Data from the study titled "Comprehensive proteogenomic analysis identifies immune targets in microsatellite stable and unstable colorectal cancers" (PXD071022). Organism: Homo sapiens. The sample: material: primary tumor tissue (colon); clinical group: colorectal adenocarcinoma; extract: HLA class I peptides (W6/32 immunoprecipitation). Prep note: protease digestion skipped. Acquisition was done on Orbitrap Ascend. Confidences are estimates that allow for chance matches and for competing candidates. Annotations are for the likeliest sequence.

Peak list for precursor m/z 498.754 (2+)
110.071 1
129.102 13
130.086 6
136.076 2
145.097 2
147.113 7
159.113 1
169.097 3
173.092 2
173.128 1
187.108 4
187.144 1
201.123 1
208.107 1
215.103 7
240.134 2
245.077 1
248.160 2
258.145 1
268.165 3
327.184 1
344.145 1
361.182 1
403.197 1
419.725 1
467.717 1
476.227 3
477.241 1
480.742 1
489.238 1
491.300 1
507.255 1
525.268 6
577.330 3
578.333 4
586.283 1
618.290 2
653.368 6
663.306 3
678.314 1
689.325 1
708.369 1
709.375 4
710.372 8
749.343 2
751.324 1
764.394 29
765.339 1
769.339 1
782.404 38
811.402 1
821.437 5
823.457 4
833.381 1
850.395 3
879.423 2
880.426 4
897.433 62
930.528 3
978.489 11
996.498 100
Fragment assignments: 129.102 y1-H2O, 130.086 y1-NH3, 136.076 Imm-Y, 147.113 y1, 187.108 a2, 215.103 b2, 240.134 int EK-H2O, 245.077 int DE, 248.160 y2, 258.145 int EK, 327.184 y5(2+), 344.145 b3, 507.255 y4-H2O, 525.268 y4, 586.283 b5, 653.368 y5, 749.343 b6, 764.394 y6-H2O, 782.404 y6, 850.395 b7, 879.423 y7-H2O, 897.433 y7, 996.498 p
Best match: VDEKNYTK (almost certain, 99%)
PTMs: none
Explained intensity: 77%
Observed mass: 995.493 Da
Residues whose order the peaks leave open: none